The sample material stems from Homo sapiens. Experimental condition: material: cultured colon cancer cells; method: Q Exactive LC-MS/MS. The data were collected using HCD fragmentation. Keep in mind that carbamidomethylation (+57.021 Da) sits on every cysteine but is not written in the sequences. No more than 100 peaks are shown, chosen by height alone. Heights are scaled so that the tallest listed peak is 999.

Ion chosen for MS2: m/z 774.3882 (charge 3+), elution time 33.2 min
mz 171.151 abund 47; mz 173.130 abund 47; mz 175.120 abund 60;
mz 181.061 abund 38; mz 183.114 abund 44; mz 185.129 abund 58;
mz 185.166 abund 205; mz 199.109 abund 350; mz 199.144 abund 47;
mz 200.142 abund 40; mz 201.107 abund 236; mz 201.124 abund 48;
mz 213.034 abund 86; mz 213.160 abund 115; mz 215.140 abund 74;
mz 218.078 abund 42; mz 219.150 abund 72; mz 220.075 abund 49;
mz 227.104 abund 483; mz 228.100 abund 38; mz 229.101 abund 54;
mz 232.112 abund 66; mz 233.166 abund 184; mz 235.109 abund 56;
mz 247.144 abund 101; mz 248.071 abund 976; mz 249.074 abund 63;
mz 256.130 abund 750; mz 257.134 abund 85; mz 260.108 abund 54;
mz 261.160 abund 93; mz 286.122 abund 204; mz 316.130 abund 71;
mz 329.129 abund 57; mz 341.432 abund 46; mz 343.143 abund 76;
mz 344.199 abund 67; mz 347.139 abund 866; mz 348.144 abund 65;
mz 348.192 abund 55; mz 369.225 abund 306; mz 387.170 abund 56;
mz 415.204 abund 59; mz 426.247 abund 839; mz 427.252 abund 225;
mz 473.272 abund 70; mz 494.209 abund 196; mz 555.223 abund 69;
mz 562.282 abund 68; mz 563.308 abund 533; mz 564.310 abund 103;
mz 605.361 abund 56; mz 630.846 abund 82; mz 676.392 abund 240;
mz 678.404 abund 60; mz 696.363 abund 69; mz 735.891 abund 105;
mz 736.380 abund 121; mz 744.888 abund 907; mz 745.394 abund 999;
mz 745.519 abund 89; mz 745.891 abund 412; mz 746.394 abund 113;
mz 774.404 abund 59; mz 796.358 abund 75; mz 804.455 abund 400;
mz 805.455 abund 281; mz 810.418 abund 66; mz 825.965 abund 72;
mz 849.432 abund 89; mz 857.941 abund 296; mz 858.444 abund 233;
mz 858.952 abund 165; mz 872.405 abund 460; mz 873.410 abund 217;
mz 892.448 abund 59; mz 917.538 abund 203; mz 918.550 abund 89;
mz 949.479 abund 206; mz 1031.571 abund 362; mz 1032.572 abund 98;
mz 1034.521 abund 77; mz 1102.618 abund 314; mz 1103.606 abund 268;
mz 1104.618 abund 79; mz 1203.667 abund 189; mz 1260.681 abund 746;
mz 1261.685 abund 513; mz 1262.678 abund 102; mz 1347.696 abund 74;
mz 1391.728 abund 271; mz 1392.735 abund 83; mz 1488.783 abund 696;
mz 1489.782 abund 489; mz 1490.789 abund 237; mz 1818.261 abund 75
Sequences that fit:
- SCVFLPEPMGTANIQLHGPPR [0.99]
Modifications: only the fixed ones
Theoretical neutral mass: 2320.1456 Da
Matched intensity: 77%
Source protein: Basigin (BSG, P35613)
Position in protein: 202-222
Organism: Homo sapiens
Precursor neutral mass: 2320.143 Da
Residues the ladder does not order: S1-C2, P6-E7
Matched peaks: [(745.394, "y(14)²⁺ 13C"), (248.071, "b(2)"), (744.888, "y(14)²⁺"), (347.139, "b(3)"), (426.247, "y(4)"), (1260.681, "y(12)"), (1488.783, "y(14)"), (563.308, "y(5)"), (1261.685, "y(12) 13C"), (1489.782, "y(14) 13C"), (227.104, "int. PE"), (745.891, "y(14)²⁺ 13C2"), (804.455, "y(7)"), (1031.571, "y(9)"), (199.109, "int. PE-CO"), (1102.618, "y(10)"), (369.225, "y(3)"), (857.941, "y(16)²⁺"), (805.455, "y(7) 13C"), (1391.728, "y(13)"), (676.392, "y(6)"), (1490.789, "y(14) 13C2"), (201.107, "int. PM-CO"), (858.444, "y(16)²⁺ 13C"), (427.252, "y(4) 13C"), (286.122, "int. PMG"), (917.538, "y(8)"), (494.209, "b(4)"), (1203.667, "y(11)"), (233.166, "int. FL-CO"), (858.952, "y(16)²⁺ 13C2"), (736.380, "y(14)-NH3²⁺"), (746.394, "y(14)²⁺ 13C3"), (735.891, "y(14)-H2O²⁺"), (564.310, "y(5) 13C"), (1262.678, "y(12) 13C2"), (247.144, "int. VF"), (1032.572, "y(9) 13C"), (261.160, "int. FL"), (849.432, "y(16)-NH3²⁺"), (1392.735, "y(13) 13C"), (630.846, "y(12)²⁺"), (219.150, "int. VF-CO"), (696.363, "y(13)²⁺"), (232.112, "int. CV-CO"), (348.144, "b(3) 13C"), (249.074, "b(2) 13C"), (175.120, "y(1)"), (329.129, "b(3)-H2O"), (387.170, "int. PMGT"), (229.101, "int. PM"), (260.108, "int. CV"), (220.075, "a(2)")]